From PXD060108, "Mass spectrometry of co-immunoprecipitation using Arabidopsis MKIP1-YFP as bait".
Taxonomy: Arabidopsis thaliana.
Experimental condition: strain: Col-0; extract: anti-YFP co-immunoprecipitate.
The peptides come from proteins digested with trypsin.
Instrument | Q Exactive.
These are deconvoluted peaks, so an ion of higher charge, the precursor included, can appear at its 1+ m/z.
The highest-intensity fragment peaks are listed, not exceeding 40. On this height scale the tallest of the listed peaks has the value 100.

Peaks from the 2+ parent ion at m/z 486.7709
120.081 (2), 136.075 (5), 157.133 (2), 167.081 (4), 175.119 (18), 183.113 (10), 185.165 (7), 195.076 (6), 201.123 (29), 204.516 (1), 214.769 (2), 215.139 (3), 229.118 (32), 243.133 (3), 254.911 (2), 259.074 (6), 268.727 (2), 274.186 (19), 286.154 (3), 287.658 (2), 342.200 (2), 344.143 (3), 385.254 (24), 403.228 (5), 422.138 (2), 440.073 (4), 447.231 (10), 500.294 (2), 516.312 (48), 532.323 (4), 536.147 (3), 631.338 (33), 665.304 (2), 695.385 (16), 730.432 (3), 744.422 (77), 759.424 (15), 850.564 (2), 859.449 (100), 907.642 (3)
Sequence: IDLDLEVR - 99%
Modified residues: none
Molecular formula: C42H73N11O15
Precursor error: -1.6 ppm
Matched intensity: 72%
Assigned peaks: 859.45 is y(7)+, 744.42 is y(6)+, 516.31 is y(4)+, 631.34 is y(5)+, 229.12 is b(2)+, 201.12 is a(2)+, 274.19 is y(2)+, 175.12 is y(1)+, 403.23 is y(3)+, 215.14 is internal LE-CO, 344.14 is internal DLD, 243.13 is internal LE, 342.20 is b(3)+